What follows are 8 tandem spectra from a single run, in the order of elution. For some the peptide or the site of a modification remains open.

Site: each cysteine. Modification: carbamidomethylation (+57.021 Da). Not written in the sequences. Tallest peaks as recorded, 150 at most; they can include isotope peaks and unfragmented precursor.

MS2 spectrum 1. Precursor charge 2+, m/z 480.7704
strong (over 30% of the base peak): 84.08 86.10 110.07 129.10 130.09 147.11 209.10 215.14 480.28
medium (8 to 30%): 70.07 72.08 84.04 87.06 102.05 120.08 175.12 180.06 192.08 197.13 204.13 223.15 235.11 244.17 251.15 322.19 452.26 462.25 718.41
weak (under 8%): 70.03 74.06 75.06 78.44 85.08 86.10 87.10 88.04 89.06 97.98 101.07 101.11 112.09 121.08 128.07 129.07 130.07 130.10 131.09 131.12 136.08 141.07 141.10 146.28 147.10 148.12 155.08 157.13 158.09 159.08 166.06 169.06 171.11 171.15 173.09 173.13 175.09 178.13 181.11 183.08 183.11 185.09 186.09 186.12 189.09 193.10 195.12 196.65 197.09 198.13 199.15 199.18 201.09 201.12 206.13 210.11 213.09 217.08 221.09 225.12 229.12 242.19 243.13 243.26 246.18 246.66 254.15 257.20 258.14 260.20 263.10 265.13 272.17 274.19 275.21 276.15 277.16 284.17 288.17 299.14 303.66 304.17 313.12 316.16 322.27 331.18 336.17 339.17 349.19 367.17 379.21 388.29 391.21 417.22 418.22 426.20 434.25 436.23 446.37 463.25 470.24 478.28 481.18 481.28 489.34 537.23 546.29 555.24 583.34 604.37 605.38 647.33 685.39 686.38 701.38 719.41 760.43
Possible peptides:
#1 ELNDTLKK, leaning
Precursor neutral mass: 959.526 Da
Annotated peaks:
ion	m/z
immonium L/I	86.10
y1-H2O	129.10
immonium K-NH3	84.08
y1	147.11
a2	215.14
y1-NH3	130.09
immonium E-H2O	84.04
a1	102.05
y6	718.41
immonium N	87.06
b2-H2O	225.12
y4	489.34
y2	275.21
immonium T	74.06
b3-H2O	339.17
y1-H2O isotope	130.10
y1 isotope	148.12
y5	604.37
immonium K	101.11
immonium L/I isotope	87.10
b2	243.13
y6-NH3	701.38
y1-NH3 isotope	131.09
y5 isotope	605.38
immonium K-NH3 isotope	85.08
y2-H2O	257.20
y3	388.29
b5-H2O	555.24
immonium D	88.04

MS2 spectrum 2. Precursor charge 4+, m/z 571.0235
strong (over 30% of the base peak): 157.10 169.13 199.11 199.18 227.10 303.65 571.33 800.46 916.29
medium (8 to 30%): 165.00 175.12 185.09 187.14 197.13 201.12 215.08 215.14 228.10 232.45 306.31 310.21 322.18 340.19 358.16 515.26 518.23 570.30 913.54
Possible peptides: unidentified
Precursor neutral mass: 2280.065 Da

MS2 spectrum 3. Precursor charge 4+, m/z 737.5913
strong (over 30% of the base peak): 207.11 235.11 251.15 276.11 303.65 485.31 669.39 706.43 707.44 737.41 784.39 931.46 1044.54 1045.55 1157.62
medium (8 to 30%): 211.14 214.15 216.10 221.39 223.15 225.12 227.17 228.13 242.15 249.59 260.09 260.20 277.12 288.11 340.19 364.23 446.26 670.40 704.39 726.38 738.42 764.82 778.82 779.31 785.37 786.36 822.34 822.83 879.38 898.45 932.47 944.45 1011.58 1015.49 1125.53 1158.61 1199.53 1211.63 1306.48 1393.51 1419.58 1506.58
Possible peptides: none found
Precursor neutral mass: 2946.336 Da

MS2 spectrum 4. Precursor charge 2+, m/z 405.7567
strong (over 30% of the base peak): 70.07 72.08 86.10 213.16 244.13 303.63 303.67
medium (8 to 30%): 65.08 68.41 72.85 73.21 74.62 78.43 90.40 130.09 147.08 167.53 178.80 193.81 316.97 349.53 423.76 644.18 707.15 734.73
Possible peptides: unassigned
Precursor neutral mass: 809.499 Da

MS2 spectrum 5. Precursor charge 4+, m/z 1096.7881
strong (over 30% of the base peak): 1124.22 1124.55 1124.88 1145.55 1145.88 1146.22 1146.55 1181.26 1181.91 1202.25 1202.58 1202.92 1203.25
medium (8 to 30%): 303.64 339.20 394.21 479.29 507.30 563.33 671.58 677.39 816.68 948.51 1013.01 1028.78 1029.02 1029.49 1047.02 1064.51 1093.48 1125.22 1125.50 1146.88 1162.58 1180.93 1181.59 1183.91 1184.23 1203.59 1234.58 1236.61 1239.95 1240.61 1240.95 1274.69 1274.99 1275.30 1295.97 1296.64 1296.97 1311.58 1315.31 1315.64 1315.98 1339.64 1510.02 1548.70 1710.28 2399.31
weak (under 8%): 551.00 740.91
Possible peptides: unassigned
Precursor neutral mass: 4383.123 Da

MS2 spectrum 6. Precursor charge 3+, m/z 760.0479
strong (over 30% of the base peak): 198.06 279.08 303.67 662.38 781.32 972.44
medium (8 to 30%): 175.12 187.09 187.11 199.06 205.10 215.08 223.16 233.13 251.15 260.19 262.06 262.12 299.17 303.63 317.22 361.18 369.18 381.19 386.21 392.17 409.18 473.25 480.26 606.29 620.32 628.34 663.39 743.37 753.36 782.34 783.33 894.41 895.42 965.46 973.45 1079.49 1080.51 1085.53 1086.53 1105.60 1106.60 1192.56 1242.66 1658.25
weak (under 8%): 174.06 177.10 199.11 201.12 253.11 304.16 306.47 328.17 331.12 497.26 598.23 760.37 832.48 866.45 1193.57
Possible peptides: no reliable match
Precursor neutral mass: 2277.122 Da

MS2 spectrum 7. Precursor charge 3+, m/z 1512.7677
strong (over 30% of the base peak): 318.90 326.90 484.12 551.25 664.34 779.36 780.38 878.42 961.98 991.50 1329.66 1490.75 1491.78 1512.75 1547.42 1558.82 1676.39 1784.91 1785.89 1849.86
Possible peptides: not identified
Precursor neutral mass: 4535.281 Da

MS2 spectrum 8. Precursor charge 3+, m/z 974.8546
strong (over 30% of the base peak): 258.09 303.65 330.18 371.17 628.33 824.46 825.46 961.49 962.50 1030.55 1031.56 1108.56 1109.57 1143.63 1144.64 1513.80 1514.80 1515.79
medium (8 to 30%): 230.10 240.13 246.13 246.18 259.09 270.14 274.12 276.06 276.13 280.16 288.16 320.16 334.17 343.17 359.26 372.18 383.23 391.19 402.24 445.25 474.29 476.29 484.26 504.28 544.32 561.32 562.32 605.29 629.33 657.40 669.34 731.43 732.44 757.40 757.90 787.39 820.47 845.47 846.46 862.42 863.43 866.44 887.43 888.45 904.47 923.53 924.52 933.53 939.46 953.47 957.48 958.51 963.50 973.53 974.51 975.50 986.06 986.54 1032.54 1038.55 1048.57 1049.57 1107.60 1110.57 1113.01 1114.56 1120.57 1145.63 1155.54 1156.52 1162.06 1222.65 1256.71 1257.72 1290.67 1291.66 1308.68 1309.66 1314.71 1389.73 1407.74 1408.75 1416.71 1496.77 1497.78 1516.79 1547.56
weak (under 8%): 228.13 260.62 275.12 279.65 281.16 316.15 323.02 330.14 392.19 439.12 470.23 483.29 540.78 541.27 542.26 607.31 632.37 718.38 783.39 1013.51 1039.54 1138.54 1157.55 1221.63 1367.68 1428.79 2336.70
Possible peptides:
#1 SVTICDYLPPHLVIYIDVPVPEVQR, fairly confident
Formula: C135H212N32O38S | Matched intensity: 14% | Bond coverage: 9 of 24 | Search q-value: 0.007 | Protein: NADH dehydrogenase [ubiquinone] 1 alpha subcomplex subunit 10, mitochondrial (NDUFA10, O95299) | Species: Homo sapiens | Precursor neutral mass: 2921.542 Da
Annotated peaks:
ion	m/z
y7	824.46
y7 isotope	825.46
y5	628.33
y8	923.53
b3-H2O	270.14
y9	1038.55
b3	288.16
y17++	986.06
y11	1314.71
y8 isotope	924.52
b4-H2O	383.23
y3	402.24
y5 isotope	629.33
y14++	820.47
y22-NH3++	1309.66
y9 isotope	1039.54

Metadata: Organisms in this study: Caenorhabditis elegans and Homo sapiens. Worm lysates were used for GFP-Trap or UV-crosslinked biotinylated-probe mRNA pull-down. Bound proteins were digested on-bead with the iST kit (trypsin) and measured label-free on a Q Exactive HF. Protease for the digest: trypsin. These are HCD spectra acquired on Q Exactive HF.